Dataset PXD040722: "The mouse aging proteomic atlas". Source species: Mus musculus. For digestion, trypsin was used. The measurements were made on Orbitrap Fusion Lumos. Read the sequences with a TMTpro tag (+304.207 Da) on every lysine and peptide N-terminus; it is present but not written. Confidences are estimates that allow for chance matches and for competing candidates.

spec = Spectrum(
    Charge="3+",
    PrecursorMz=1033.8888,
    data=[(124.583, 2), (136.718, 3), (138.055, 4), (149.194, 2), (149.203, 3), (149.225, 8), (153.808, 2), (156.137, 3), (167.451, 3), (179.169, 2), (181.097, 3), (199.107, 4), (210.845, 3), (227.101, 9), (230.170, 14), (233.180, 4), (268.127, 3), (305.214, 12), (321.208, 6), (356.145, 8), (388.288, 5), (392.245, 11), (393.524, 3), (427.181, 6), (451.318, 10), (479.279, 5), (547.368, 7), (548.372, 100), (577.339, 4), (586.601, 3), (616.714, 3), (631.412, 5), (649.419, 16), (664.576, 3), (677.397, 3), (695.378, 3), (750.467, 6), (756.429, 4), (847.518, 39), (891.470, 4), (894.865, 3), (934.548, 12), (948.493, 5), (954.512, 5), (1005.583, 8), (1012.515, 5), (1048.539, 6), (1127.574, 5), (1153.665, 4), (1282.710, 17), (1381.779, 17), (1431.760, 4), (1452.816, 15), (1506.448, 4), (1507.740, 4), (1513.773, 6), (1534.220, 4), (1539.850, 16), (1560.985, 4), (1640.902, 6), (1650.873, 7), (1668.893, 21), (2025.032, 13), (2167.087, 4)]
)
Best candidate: SSP(ox)KEEVASEPEEAASPTTPK
Confidence: 75%
Alternatives: something unlisted [25%]
Peak labels: internal-PT-H2O 181.097 | internal-PT 199.107 | internal-EP 227.101 | tag ion 305.214 | internal-EPE 356.145 | b1 392.245 | internal-PEEA 427.181 | y1 451.318 | b2 479.279 | y2 548.372 | b5++ 577.339 | y3-H2O 631.412 | y3 649.419 | y4 750.467 | y5 847.518 | y6 934.548 | y7 1005.583 | b13++ 1012.515 | b5 1153.665 | b6 1282.710 | b7 1381.779 | y11 1431.760 | b8 1452.816 | b9 1539.850 | a10 1640.902 | b10-H2O 1650.873 | b10 1668.893